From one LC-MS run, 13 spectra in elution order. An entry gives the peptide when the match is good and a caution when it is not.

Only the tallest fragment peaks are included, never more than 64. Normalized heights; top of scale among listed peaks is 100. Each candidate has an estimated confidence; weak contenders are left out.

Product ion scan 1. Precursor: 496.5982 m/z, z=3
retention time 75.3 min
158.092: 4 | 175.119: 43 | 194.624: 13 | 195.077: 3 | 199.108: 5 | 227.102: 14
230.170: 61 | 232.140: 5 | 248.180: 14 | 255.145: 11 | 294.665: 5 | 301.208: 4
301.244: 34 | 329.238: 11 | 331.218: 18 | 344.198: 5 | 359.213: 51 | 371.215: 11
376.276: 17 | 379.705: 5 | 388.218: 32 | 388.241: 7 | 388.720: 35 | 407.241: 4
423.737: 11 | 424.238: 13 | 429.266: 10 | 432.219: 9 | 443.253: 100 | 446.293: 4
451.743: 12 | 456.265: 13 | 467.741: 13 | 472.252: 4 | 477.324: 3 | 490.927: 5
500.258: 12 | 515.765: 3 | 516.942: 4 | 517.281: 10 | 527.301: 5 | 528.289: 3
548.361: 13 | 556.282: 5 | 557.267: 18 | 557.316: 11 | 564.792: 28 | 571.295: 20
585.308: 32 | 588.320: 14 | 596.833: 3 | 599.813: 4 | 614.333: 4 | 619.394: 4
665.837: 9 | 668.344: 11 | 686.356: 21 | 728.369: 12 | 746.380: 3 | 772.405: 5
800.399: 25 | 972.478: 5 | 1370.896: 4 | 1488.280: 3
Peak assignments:
230.170 whole tag
359.213 b1
175.119 y1
585.308 b3
564.792 y10^2
800.399 b5
686.356 b4
571.295 y5-NH3
331.218 y2
588.320 y5
227.102 int PE
194.624 y3^2
456.265 b2
500.258 y4-NH3
451.743 y8^2
668.344 b4-H2O
371.215 y3-NH3
557.316 a3
517.281 y4
388.241 y3
772.405 a5
556.282 y10-NH3^2
294.665 y5^2
344.198 y6^2
199.108 int PE-CO
158.092 y1-NH3
Ranking:
- [TMT6plex]-EPETNVAEGRR picked at isotope +1	99%
Chemical formula: C58[13C]4H104N19[15N]O22

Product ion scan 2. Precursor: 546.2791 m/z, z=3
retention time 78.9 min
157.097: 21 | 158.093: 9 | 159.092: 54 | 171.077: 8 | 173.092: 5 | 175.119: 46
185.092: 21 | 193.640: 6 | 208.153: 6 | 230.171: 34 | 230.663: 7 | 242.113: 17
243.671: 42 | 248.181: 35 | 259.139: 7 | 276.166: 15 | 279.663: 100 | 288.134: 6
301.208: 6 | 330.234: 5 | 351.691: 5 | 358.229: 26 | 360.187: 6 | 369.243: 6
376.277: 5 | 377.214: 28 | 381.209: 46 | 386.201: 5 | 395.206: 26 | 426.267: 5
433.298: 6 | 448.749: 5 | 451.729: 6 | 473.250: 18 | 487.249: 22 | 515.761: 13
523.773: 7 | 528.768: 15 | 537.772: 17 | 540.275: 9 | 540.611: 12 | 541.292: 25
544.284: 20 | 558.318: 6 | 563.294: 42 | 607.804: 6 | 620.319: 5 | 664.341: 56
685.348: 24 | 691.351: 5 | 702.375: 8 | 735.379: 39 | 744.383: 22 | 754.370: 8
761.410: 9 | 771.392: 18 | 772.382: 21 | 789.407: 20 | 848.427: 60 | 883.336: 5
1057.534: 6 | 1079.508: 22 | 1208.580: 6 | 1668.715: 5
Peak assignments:
279.663 b3^2
848.427 y7
664.341 y5
159.092 Imm-W
175.119 y1
563.294 y4
735.379 y6
230.171 whole tag
377.214 y3
395.206 b6^2
541.292 b3-NH3
685.348 b5-NH3
487.249 b8^2
1079.508 y10
185.092 int P[Oxidation]A
772.382 b6-NH3
157.097 int P[Oxidation]A-CO
789.407 b6
771.392 b6-H2O
537.772 b9^2
528.768 b9-H2O^2
276.166 y2
540.611 parent-H2O^3 13C
761.410 a6
158.093 y1-NH3
540.275 parent-H2O^3
702.375 b5
259.139 y2-NH3
193.640 b1^2
360.187 y3-NH3
558.318 b3
451.729 b7^2
288.134 int TW
351.691 b5^2
426.267 b2-NH3
386.201 b6-H2O^2
173.092 int AT
Ranking:
- [TMT6plex]-RGDSGSP[Oxidation]ATWTTR	90%
Chemical formula: C65[13C]4H110N21[15N]O24

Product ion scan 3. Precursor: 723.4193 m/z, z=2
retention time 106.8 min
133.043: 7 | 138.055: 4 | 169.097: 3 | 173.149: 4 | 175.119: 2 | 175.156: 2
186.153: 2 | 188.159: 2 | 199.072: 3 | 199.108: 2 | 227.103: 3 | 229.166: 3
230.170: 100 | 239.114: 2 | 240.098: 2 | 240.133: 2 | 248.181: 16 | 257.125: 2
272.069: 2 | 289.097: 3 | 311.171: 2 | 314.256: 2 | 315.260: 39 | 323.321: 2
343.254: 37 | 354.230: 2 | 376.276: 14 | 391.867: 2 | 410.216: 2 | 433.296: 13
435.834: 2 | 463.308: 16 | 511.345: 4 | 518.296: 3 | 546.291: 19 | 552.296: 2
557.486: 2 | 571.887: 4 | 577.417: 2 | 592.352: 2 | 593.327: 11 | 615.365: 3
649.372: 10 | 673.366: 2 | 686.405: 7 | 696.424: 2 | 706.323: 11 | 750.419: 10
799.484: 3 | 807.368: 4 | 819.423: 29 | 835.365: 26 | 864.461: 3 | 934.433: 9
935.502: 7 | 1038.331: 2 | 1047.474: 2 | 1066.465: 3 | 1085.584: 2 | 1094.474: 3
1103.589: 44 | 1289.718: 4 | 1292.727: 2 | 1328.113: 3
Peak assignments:
230.170 whole tag
1103.589 y9
315.260 a1
343.254 b1
463.308 y2
376.276 y1
649.372 y4
750.419 y5
935.502 y7
511.345 b3
864.461 y6
696.424 b5
1085.584 y9-H2O
592.352 y3
552.296 y9^2
240.133 int PAA
257.125 int AAN
Ranking:
- [TMT6plex]-IPAANTGESK[TMT6plex]	99%
Chemical formula: C57[13C]8H110N14[15N]2O20
Termini: one end was not made by the enzyme

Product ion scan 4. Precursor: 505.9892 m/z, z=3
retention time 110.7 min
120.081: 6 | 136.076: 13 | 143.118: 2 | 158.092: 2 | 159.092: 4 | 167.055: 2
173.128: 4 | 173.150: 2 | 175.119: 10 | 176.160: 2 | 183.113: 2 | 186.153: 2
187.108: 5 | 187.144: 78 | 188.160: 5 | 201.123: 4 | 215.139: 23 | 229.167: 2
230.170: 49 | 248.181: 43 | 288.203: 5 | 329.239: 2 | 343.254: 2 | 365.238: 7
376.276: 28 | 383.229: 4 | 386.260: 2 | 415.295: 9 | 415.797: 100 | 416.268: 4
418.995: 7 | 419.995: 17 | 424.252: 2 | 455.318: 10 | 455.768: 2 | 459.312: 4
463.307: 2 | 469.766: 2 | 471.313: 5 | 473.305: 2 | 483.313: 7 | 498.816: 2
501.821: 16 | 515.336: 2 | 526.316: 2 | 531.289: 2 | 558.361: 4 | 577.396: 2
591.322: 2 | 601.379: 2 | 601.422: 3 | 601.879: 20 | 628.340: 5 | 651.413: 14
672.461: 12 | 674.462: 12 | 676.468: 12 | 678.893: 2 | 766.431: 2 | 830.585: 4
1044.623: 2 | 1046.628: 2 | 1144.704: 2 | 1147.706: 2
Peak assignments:
415.797 y3^2
187.144 a2
230.170 whole tag
376.276 y1
215.139 b2
601.879 y7^2
501.821 y5^2
651.413 y8^2
455.318 int PK[TMT6plex]
187.108 int VS
558.361 y6^2
383.229 b4-H2O
173.128 int SI-CO
830.585 y3
201.123 int SI
183.113 int SI-H2O
Ranking:
- TIVSIGDPK[TMT6plex]K[TMT6plex]	99%
Chemical formula: C63[13C]8H124N14[15N]2O19

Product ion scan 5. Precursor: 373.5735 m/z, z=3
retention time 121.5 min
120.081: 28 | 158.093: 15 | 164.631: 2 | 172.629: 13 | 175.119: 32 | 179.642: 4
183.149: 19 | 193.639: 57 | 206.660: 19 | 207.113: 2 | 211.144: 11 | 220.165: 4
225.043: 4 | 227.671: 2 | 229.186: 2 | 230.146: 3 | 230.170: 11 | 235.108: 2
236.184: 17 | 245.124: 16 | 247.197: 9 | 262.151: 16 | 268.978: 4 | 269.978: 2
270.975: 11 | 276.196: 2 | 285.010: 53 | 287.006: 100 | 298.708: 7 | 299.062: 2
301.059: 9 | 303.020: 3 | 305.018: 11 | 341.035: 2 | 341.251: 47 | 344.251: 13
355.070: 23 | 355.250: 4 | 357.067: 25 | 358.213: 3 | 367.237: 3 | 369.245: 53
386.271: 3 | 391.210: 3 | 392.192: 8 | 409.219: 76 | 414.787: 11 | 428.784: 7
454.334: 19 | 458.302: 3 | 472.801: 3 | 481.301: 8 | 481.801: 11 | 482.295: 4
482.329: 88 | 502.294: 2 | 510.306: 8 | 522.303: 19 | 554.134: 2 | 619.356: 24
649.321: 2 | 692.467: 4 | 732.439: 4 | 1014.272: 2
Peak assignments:
482.329 b2-NH3
409.219 y3
193.639 b1^2
175.119 y1
120.081 Imm-F
619.356 y5
522.303 y4
183.149 int LP-CO
262.151 y2
245.124 y2-NH3
158.093 y1-NH3
230.170 whole tag
211.144 int LP
392.192 y3-NH3
428.784 b5^2
298.708 b3^2
355.250 b4^2
692.467 b4-NH3
732.439 y6
358.213 y6-NH3^2
386.271 b1
367.237 parent-H2O^3
391.210 y3-H2O
235.108 int FS
207.113 int FS-CO
Ranking:
- [TMT6plex]-RLPIFSR picked at isotope +1	35%
- [TMT6plex]-RIPLFSR picked at isotope +1	30%
- [TMT6plex]-RLPLFSR picked at isotope +1	30%
These differ only by I and L, which have the same mass.

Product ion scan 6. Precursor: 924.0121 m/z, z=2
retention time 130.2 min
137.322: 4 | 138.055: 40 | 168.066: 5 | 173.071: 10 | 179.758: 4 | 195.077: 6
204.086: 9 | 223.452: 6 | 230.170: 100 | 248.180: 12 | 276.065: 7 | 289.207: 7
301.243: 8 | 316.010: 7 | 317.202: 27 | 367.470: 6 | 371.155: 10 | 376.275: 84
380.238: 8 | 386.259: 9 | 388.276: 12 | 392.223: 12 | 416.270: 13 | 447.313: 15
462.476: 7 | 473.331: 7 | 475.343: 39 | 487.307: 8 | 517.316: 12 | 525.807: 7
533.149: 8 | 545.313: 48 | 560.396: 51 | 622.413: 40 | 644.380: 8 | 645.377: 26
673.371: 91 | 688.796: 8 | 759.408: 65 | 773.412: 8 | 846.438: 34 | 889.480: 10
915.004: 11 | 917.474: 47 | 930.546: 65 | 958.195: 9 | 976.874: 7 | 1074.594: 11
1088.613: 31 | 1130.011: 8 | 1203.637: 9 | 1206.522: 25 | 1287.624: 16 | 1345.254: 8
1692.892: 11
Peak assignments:
230.170 whole tag
376.275 y1
930.546 y7
759.408 b5
560.396 y3
545.313 b3
917.474 b7
846.438 b6
1088.613 y9
317.202 b1
1287.624 b11
447.313 y2
416.270 b2
388.276 a2
517.316 a3
915.004 parent-H2O^2
889.480 a7
371.155 int DSAP
1203.637 y10
644.380 b4
289.207 a1
Ranking:
- [TMT6plex]-SVEVDSAPGTDLAK[TMT6plex]	99%
Chemical formula: C74[13C]8H137N17[15N]2O28
Termini: one end was not made by the enzyme

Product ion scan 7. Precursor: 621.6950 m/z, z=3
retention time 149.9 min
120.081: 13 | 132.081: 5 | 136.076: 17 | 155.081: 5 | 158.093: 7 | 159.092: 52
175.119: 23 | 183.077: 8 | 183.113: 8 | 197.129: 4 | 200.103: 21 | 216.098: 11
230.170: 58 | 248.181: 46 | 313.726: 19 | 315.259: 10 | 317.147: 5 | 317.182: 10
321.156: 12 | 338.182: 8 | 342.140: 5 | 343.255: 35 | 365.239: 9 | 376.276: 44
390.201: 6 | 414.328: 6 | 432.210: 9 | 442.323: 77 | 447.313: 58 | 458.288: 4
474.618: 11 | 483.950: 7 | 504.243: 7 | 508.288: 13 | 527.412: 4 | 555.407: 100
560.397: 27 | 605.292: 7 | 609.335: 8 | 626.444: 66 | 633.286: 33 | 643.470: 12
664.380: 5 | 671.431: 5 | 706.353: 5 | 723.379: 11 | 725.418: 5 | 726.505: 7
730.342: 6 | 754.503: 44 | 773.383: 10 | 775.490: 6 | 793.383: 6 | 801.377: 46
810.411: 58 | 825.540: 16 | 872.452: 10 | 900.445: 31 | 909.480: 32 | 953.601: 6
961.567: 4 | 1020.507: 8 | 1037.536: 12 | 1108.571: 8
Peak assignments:
555.407 b3
442.323 b2
626.444 b4
230.170 whole tag
810.411 y7
754.503 b5
343.255 b1
909.480 y8
175.119 y1
200.103 int AQ
136.076 Imm-Y
825.540 b6
508.288 y4
321.156 y2-NH3
1037.536 y9
216.098 int NT
723.379 y6
315.259 a1
338.182 y2
1020.507 y9-NH3
1108.571 y10
609.335 y5
158.093 y1-NH3
726.505 a5
793.383 y7-NH3
953.601 b7
414.328 a2
706.353 y6-NH3
527.412 a3
Ranking:
- [TMT6plex]-LVIAQAQVSNTGLYR picked at isotope +1	99%
Chemical formula: C80[13C]4H141N22[15N]O24

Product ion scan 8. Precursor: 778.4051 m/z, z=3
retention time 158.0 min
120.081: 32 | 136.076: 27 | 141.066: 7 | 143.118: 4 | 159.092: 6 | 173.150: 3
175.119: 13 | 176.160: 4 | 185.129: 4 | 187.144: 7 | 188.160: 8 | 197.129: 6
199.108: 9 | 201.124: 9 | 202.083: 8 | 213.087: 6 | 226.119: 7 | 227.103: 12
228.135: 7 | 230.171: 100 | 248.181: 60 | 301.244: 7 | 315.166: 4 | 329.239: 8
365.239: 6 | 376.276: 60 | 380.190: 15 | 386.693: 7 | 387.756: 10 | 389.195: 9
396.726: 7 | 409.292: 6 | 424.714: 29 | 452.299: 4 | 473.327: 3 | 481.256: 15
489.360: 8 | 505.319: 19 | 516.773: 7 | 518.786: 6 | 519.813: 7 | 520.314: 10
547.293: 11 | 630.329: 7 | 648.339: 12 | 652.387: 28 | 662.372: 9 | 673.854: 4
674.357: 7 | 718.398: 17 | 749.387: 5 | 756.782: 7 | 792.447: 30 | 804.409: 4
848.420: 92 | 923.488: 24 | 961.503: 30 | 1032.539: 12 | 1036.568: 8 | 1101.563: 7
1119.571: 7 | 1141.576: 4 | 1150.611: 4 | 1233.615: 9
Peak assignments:
230.171 whole tag
848.420 b6
376.276 y1
120.081 Imm-F
961.503 b7
652.387 y3
923.488 y6-CH4SO
505.319 y2
648.339 b4
1032.539 b8
547.293 b3
1233.615 b10
1036.568 y7-CH4SO
1119.571 b9
1101.563 b9-H2O
630.329 b4-H2O
315.166 int SNL
1150.611 y8-CH4SO
Ranking:
- [TMT6plex]-STETEALASNLM[Oxidation]GMFEK[TMT6plex]	60%
- [TMT6plex]-STETEALASNLMGM[Oxidation]FEK[TMT6plex]	30%
Localization is not certain.

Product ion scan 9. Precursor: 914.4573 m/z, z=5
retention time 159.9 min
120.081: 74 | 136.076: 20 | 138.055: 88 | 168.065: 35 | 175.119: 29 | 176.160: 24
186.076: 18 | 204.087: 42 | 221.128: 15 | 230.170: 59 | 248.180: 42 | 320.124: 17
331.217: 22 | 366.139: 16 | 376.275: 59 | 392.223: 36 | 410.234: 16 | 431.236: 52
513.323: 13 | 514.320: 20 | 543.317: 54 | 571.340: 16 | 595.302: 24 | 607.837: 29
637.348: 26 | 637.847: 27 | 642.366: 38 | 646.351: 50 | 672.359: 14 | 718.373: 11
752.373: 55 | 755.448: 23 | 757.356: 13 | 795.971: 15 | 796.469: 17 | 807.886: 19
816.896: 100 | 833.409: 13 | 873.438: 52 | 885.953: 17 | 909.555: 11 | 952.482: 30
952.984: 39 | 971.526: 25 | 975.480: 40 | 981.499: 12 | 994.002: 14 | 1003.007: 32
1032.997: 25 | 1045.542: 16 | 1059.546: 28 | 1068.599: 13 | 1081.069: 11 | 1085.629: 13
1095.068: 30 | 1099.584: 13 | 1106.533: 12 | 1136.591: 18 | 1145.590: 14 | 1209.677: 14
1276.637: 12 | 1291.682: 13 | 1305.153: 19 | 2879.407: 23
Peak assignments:
816.896 y11^2
120.081 Imm-F
230.170 whole tag
376.275 y1
752.373 y10^2
543.317 y7^2
873.438 y12^2
975.480 y14^2
642.366 b4-CH4SO
607.837 y8^2
971.526 b7-CH4SO
1032.997 y15^2
755.448 b5-CH4SO
136.076 Imm-Y
807.886 y11-H2O^2
320.124 int FDG
672.359 y9^2
1068.599 y7-NH3
1099.584 b8-CH4SO
513.323 b3-CH4SO
1085.629 y7
1106.533 y16^2
Ranking:
- [TMT6plex]-M[Oxidation]SLEITDQYLQREDTLATFDGFIEC[Carbamidomethyl]EEPNNRLDK[TMT6plex] picked at isotope +3	85%
- another sequence or form	15%
Chemical formula: C191[13C]8H312N48[15N]2O68S2

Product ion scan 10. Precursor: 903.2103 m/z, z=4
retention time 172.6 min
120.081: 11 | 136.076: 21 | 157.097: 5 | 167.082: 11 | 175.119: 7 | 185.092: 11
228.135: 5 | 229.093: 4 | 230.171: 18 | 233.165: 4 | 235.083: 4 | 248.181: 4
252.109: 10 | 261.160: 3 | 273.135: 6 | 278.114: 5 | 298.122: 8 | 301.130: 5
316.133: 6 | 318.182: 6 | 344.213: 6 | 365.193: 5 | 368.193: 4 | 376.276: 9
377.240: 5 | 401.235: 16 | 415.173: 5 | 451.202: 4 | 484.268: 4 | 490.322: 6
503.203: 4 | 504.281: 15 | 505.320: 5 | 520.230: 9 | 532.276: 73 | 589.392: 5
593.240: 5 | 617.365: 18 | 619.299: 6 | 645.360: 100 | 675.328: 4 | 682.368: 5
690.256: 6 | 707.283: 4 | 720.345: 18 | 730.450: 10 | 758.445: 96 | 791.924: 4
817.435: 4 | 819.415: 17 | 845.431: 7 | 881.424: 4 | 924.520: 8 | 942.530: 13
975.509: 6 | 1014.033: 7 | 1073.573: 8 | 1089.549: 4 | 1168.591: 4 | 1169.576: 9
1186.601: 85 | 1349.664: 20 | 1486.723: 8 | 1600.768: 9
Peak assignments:
645.360 b4
758.445 b5
1186.601 y11
532.276 b3
136.076 Imm-Y
1349.664 y12
617.365 a4
720.345 y6
230.171 whole tag
819.415 y7
401.235 b2
504.281 a3
942.530 b7
167.082 int PS-H2O
120.081 Imm-F
185.092 int PS
730.450 a5
252.109 int NH
1600.768 y14
520.230 y4
1169.576 y11-NH3
924.520 b7-H2O
298.122 int PSM-H2O
1073.573 b8
1486.723 y13
175.119 y1
619.299 y5
344.213 b1
273.135 int HY-CO
975.509 y9
316.133 int PSM
318.182 int GLF
278.114 int YN
157.097 int GV
415.173 int NHY
228.135 int NL
593.240 int PSMYN
365.193 int INH
301.130 int HY
229.093 int NN
707.283 int PSMYNN
1089.549 y10
503.203 y4-NH3
233.165 int LF-CO
1168.591 y11-H2O
368.193 int PNGV
261.160 int LF
Ranking:
- [TMT6plex]-NGMIIPSMYNNLGLFINHYPNGVVTVNC[Carbamidomethyl]AR picked at isotope +2	85%
- [TMT6plex]-NGMIIPSMYN[Deamidated]NLGLFINHYPNGVVTVNC[Carbamidomethyl]AR picked at isotope +1	5%
- [TMT6plex]-NGMIIPSMYNN[Deamidated]LGLFINHYPNGVVTVNC[Carbamidomethyl]AR picked at isotope +1	5%
A deamidated peptide is hard to tell from a heavier isotope of the unmodified one.
Chemical formula: C157[13C]4H252N43[15N]O44S3

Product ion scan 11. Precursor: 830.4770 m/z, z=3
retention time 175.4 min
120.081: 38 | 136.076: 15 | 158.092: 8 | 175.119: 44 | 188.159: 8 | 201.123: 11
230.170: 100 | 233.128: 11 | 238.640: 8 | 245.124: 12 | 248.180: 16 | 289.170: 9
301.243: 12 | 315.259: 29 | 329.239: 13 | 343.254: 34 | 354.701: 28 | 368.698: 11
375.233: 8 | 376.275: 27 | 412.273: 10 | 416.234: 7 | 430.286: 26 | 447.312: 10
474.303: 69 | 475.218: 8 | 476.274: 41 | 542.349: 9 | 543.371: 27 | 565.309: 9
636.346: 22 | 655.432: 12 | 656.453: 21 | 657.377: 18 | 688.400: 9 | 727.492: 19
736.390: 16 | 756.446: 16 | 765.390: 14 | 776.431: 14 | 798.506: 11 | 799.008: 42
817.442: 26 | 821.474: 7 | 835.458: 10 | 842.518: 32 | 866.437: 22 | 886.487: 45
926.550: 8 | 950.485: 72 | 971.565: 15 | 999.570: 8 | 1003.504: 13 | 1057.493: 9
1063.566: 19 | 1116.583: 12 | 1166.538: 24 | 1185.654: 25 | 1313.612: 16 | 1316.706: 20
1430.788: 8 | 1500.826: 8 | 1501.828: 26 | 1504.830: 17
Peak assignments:
230.170 whole tag
175.119 y1
343.254 b1
842.518 b6
315.259 a1
543.371 b3
430.286 b2
1185.654 b9
656.453 b4
727.492 b5
971.565 b7
412.273 b2-H2O
158.092 y1-NH3
Ranking:
- [TMT6plex]-LSLLADEVDVLSRM[Oxidation]LRQQR picked at isotope +2	90%
Chemical formula: C103[13C]4H188N31[15N]O33S

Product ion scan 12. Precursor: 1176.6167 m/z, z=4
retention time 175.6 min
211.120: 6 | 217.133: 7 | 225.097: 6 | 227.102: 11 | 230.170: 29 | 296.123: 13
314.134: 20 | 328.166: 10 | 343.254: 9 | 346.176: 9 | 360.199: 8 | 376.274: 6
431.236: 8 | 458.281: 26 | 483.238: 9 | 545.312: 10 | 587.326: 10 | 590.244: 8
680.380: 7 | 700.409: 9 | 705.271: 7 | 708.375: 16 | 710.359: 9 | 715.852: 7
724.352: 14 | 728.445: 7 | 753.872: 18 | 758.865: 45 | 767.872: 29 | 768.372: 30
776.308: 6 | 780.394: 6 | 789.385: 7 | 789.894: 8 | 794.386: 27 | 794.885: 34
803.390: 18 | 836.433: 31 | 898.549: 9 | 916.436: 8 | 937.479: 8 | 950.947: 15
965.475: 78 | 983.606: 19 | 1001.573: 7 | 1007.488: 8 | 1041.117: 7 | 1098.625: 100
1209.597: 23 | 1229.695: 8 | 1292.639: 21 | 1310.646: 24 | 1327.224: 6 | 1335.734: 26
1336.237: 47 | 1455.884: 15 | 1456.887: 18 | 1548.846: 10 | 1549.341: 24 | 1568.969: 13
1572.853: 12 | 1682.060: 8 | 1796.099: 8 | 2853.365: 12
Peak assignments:
1098.625 y12
965.475 b6
1336.237 y24^2 13C
758.865 b11-H2O^2
794.885 b12-H2O^2 13C
836.433 b5
768.372 b11^2 13C
230.170 whole tag
767.872 b11^2
794.386 b12-H2O^2
458.281 b2
1335.734 y24^2
1549.341 y28^2 13C
1310.646 b9
1209.597 b8
1292.639 b9-H2O
314.134 int PES
983.606 y18^2
803.390 b12^2
1456.887 y13 13C
708.375 b4
1455.884 y13
950.947 b15-H2O^2
724.352 b10^2
1568.969 y14
296.123 int PES-H2O
227.102 int EP
587.326 y7
545.312 b3
1548.846 y28^2
328.166 int PFT-H2O
346.176 int PFT
700.409 y8
898.549 y16^2
343.254 b1
483.238 int PFTH
360.199 y4
431.236 y5
1796.099 y16
916.436 b14^2
1007.488 b16-H2O^2
1229.695 y22^2
937.479 a6
1682.060 y15
590.244 int PDTFE
728.445 y13^2
680.380 a4
705.271 int PDTFED
1041.117 y19^2
1001.573 y11
1327.224 y24-NH3^2
225.097 int HS
Ranking:
- [TMT6plex]-IDSYQEPFTHSAPESIPDTFEDAVNILK[TMT6plex]PSTIIGVAGAGR picked at isotope +2	99%
Chemical formula: C205[13C]8H332N50[15N]2O67

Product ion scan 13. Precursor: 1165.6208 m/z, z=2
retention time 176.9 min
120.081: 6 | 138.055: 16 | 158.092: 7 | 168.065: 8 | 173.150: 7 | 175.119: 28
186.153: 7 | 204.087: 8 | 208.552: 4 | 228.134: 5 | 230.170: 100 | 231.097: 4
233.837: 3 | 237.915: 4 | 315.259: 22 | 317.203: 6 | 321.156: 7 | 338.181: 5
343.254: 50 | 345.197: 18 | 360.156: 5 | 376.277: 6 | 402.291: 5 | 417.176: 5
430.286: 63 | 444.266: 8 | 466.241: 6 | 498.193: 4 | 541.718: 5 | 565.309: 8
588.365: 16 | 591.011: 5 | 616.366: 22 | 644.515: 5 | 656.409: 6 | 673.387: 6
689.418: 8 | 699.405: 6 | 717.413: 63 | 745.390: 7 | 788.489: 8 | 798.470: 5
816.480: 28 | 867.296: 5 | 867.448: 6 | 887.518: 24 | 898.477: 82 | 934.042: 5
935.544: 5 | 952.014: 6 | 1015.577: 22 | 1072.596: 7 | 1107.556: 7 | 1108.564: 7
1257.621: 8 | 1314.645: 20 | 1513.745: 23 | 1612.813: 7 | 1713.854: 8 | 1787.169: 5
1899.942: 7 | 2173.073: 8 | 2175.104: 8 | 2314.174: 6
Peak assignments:
230.170 whole tag
898.477 y7
717.413 b4
430.286 b2
343.254 b1
175.119 y1
816.480 b5
887.518 b6
1513.745 y13
616.366 b3
1015.577 b7
315.259 a1
1314.645 y11
588.365 a3
565.309 y4
1713.854 y15
788.489 a5
689.418 a4
1257.621 y10
321.156 y2-NH3
158.092 y1-NH3
1072.596 b8
1899.942 y16
1612.813 y14
699.405 b4-H2O
466.241 y3
120.081 Imm-F
360.156 int PFD
417.176 int GPFD
228.134 int VQ
798.470 b5-H2O
402.291 a2
338.181 y2
Ranking:
- [TMT6plex]-LSWTVAQGPFDSFVVQYR picked at isotope +1	90%
Chemical formula: C107[13C]4H162N25[15N]O29

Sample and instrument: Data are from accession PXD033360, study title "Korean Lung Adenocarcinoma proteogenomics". Organism of origin: Homo sapiens. Recorded for this sample: material: lung tissue; clinical group: never-smoker lung adenocarcinoma without EGFR or ALK alteration; extract: tryptic peptides, high-pH reversed-phase fraction, global proteome; fraction: 24. Digestion enzyme: trypsin. Precursors were fragmented using HCD; instrument: Q Exactive.